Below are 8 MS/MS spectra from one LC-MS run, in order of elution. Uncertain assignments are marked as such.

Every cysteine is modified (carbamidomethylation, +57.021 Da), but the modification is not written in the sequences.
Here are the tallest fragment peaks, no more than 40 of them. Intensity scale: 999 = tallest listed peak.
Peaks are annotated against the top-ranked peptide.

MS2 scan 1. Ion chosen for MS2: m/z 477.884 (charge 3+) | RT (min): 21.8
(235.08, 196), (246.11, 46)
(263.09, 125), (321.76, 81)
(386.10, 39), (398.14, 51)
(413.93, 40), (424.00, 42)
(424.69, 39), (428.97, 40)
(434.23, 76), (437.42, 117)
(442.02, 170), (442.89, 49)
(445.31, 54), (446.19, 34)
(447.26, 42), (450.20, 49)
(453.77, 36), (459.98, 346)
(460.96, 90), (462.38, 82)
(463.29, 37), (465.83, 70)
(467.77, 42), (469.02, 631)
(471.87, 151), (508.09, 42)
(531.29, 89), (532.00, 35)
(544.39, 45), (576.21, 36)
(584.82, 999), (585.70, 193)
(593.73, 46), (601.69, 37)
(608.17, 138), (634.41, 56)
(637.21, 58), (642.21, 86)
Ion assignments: b10-18^2+ 584.82, precursor-18^3+ 471.87, y8^2+ 462.38, y5 637.21, b7^2+ 398.14, y2 246.11, b10^2+ 593.73
ID: KGCYTGQEM(diox)VAR
Assignment confidence: very weak, 25%
Alternatives: n/a

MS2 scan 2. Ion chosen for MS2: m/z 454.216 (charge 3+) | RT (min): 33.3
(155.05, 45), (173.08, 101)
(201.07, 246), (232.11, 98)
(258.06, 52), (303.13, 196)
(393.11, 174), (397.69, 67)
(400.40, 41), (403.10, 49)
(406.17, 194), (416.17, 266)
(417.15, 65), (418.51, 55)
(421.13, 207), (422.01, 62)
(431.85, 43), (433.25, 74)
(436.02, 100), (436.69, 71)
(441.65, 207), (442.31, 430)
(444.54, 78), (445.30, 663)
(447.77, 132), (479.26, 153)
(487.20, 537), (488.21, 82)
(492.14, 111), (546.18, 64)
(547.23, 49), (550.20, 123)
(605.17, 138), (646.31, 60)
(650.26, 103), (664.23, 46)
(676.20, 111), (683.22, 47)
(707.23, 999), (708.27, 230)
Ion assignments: none
ID: unidentified

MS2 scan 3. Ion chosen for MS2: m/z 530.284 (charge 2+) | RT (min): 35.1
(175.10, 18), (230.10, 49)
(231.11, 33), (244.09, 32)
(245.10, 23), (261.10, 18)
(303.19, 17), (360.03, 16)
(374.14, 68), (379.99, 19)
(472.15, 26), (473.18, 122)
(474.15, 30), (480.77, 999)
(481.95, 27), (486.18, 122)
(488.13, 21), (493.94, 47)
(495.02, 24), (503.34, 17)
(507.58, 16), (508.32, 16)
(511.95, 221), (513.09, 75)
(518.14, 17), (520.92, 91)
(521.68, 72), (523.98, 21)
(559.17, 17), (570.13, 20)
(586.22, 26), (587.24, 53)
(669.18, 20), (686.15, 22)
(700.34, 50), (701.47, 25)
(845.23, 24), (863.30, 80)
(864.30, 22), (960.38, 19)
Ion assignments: y8^2+ 480.77, y4 473.18, precursor-18^2+ 520.92, y7 863.30, y3 374.14, b5 587.24, y6 700.34, b4 474.15, y5 586.22, y6 isotope 701.47, y7 isotope 864.30, b6 686.15, b5-17 570.13, y1 175.10, y2 303.19
ID: VPM(diox)NIVAQR
Assignment confidence: strong, 90%
Alternatives: n/a
Molecular formula: C44H78N14O14S; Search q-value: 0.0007; Protein match: Trigger factor (tig, P0A851); Protein positions: 49-57; Residues the ladder does not order: none

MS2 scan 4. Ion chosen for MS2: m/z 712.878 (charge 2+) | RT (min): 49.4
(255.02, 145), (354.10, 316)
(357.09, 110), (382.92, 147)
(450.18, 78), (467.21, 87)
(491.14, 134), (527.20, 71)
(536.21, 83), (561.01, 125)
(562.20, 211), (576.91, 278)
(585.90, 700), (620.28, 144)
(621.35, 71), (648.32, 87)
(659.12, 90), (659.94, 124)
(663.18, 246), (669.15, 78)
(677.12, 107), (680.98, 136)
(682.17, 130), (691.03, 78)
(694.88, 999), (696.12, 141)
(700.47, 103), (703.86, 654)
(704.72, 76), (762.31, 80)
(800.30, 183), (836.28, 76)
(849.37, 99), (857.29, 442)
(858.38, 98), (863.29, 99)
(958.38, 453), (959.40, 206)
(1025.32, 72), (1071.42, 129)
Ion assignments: y11^2+ 585.90, precursor-18^2+ 703.86, y9 958.38, y8 857.29, b3 354.10, y6 663.18, y5 562.20, y9 isotope 959.40, y7 800.30, b2 255.02, y4 491.14, y10 1071.42, b8 863.29, y8 isotope 858.38, b4 467.21, y10^2+ 536.21, b7 762.31, b4-17 450.18, y10-18^2+ 527.20
ID: (+26)-LDVLTGHTATNTR
Assignment confidence: moderate, 80%
Alternatives: n/a

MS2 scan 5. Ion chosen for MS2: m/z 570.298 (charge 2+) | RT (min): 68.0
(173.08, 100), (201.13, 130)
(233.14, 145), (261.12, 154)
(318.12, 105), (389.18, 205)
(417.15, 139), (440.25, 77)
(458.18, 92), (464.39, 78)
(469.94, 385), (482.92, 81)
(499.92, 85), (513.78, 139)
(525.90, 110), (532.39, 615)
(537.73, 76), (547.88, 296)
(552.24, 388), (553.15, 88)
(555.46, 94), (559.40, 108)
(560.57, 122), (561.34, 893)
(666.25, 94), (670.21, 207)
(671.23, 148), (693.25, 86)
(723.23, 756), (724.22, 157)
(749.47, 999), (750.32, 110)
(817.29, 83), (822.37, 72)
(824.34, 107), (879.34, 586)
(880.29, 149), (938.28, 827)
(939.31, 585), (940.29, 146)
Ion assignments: precursor-18^2+ 561.34, y7 723.23, y9 879.34, a4 389.18, y7 isotope 724.22, b2 261.12, y9 isotope 880.29, a2 233.14, b4 417.15, y10^2+ 513.78, a9 824.34, b3 318.12, y6 666.25, y9^2+ 440.25, y8 822.37
ID: LFGVGTGM(diox)GLR
Assignment confidence: strong, 85%
Alternatives: n/a
Molecular formula: C49H82N14O15S; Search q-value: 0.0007; Protein match: Histidine-binding periplasmic protein (hisJ, P0AEU2); Protein positions: 212-222; Residues the ladder does not order: T6-R11

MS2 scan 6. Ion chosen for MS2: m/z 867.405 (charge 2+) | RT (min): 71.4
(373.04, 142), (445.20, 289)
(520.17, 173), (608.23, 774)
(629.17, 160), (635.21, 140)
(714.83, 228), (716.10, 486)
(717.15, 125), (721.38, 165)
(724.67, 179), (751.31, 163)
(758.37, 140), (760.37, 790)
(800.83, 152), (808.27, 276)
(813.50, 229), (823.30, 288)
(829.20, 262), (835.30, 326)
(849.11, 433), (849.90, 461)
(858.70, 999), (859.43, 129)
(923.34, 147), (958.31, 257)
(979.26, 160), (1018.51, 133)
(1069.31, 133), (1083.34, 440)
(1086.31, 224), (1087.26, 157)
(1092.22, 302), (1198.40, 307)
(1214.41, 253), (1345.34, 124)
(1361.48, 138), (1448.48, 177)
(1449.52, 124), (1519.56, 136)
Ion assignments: precursor-18^2+ 858.70, y13^2+ 760.37, y10^2+ 608.23, y6 716.10, y7 829.20, y8 958.31, y10 1214.41, y9 1086.31, y12^2+ 724.67, y12 1448.48, b5 520.17, y13-18^2+ 751.31, y5 629.17, y9 isotope 1087.26, b4 373.04, y11 1361.48, y13 1519.56, y9-17 1069.31, b9 1018.51, y6 isotope 717.15, y12 isotope 1449.52
ID: TIASFQQQ(deam)LSDM(ox)GYK
Assignment confidence: very strong, 98%
Alternatives: n/a
Molecular formula: C75H116N18O27S; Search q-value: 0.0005; Protein match: Isocitrate lyase (aceA, P0A9G6); Protein positions: 332-346; Residues the ladder does not order: T1-I2, D11-K15

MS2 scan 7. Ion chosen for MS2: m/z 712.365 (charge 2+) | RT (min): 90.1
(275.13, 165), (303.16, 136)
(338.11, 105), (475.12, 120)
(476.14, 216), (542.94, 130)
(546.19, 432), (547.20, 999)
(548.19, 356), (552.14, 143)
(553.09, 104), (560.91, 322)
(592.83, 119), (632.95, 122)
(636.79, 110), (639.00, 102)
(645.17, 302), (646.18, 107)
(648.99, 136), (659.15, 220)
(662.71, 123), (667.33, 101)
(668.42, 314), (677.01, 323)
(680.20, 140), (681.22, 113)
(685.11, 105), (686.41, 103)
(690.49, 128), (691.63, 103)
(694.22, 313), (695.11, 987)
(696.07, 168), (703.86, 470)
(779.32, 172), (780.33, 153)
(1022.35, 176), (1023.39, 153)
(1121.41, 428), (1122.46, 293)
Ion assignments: y9 1121.41, b5 645.17, y9 isotope 1122.46, y8 1022.35, y6 779.32, a2 275.13, y4 552.14, y5 680.20, b2 303.16, b5 isotope 646.18, y2 338.11
ID: (+26)-YIVNEVQDVYR
Assignment confidence: moderate, 75%
Alternatives: n/a

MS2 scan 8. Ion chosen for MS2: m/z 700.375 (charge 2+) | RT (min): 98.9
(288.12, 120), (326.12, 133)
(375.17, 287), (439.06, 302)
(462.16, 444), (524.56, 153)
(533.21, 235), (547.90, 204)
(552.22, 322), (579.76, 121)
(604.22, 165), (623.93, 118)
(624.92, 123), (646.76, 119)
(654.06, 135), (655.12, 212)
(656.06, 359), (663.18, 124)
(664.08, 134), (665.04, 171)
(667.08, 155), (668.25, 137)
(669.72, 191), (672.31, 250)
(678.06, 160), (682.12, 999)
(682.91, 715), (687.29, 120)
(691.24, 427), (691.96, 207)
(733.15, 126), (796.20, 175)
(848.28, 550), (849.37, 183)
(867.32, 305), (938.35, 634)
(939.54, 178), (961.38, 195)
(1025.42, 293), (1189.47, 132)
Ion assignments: b9 938.35, y8 848.28, y4 462.16, precursor-18^2+ 691.24, b5 552.22, b8 867.32, b4 439.06, b10 1025.42, y3 375.17, y5 533.21, y9 961.38, b9 isotope 939.54, b7 796.20, y6 604.22, b3 326.12, y11 1189.47, y7 733.15, y2 288.12
ID: (+26)-AIDLIDEAASSIR
Assignment confidence: strong, 90%
Alternatives: n/a
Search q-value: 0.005; Protein match: Chaperone protein ClpB (clpB, P63285); Protein positions: 390-402; Residues the ladder does not order: A1-I2, I12-R13

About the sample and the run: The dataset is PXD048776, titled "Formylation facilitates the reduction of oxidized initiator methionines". Organism: Escherichia coli. The study asks how formylation or acetylation of initiator methionines affects their oxidation and their enzymatic reduction by methionine sulfoxide reductases. These two runs appear to be in vitro assays of a formylated MobB N-terminal substrate reduced by MsrA or by MsrB. Sample conditions: method: C18 nanoLC, Orbitrap Fusion Lumos, positive mode, DDA CID. Proteins were digested with trypsin. Peptides were fragmented with CID. Fragment tolerance: 0.5 m/z.